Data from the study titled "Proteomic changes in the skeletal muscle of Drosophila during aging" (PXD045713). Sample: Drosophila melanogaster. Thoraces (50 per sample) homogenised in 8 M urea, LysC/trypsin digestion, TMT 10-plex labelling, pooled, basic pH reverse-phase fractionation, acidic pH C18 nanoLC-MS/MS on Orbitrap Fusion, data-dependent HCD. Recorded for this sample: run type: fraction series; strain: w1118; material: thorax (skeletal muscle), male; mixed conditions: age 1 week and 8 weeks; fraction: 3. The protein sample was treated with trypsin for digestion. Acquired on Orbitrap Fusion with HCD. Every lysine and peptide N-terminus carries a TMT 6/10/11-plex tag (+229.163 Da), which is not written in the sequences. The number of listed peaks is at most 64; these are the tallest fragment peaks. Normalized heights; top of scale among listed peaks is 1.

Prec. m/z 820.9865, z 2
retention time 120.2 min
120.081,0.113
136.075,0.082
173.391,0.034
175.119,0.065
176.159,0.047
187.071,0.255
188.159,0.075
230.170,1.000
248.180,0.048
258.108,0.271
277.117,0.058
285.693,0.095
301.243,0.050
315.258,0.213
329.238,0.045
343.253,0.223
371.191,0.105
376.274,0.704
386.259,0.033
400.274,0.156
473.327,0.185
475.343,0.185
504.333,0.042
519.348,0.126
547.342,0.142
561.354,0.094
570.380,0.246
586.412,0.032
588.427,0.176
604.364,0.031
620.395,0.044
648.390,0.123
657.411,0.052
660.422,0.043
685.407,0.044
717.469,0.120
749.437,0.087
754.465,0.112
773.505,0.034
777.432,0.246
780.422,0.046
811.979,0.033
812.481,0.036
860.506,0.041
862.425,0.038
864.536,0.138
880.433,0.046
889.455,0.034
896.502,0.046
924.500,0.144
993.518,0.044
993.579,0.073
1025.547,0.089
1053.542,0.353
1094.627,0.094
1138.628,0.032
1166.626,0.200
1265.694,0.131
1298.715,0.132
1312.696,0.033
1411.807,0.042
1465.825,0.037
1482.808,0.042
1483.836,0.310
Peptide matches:
#1 LGFTEFELVK - 99%
PTMs: only the fixed ones
Formula: C73[13C]8H127N13[15N]2O20
Theoretical neutral mass: 1639.9591 Da
Error: -0.4 ppm
Intensity explained: 65%
Bonds covered: 9 of 9
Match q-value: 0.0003
Protein: arginine kinase (Argk3, Q9VF23)
Ions assigned: 120.08 imm. F | 230.17 tag ion | 277.12 int EF | 315.26 a1 | 343.25 b1 | 376.27 y1 | 400.27 b2 | 475.34 y2 | 519.35 a3 | 547.34 b3 | 588.43 y3 | 620.40 a4 | 648.39 b4 | 717.47 y4 | 749.44 a5 | 777.43 b5 | 811.98 prec-H2O++ | 812.48 prec-H2O++ isotope | 864.54 y5 | 896.50 a6 | 924.50 b6 | 993.58 y6 | 1025.55 a7 | 1053.54 b7 | 1094.63 y7 | 1138.63 a8 | 1166.63 b8 | 1265.69 b9 | 1298.72 y9